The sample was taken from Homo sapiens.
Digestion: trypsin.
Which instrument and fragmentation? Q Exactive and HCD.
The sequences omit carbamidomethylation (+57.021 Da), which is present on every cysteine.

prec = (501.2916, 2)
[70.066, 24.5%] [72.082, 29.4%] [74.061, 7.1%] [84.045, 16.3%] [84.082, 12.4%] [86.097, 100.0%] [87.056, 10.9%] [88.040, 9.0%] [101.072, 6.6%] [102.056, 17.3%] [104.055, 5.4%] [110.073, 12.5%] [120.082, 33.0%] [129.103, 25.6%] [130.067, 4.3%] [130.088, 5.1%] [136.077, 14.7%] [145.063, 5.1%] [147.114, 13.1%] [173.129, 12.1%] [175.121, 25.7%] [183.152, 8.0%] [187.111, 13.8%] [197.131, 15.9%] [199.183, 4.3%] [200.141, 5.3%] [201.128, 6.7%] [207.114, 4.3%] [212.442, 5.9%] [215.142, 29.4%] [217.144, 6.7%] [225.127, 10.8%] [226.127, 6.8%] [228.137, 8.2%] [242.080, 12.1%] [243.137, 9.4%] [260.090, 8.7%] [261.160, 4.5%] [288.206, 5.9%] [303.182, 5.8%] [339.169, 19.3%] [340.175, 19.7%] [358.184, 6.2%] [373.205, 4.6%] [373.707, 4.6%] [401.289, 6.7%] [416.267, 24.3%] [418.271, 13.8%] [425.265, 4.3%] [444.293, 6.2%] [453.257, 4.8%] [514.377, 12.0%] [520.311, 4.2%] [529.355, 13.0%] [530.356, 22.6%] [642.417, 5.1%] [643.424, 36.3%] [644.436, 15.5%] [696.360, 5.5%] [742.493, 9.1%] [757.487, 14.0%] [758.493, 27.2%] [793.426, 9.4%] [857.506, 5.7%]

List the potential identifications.
GSDVELLLR (0.99)

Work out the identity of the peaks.
86.097 -> imm. L/I | 643.424 -> y5 | 72.082 -> imm. V | 175.121 -> y1 | 102.056 -> imm. E | 84.045 -> imm. E-H2O | 242.080 -> b3-H2O | 514.377 -> y4 | 742.493 -> y6 | 88.040 -> imm. D | 260.090 -> b3 | 401.289 -> y3 | 288.206 -> y2 | 857.506 -> y7 | 696.360 -> b7-H2O | 145.063 -> b2

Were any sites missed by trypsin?
None present.

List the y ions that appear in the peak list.
y1, y2, y3, y4, y5, y6 and y7.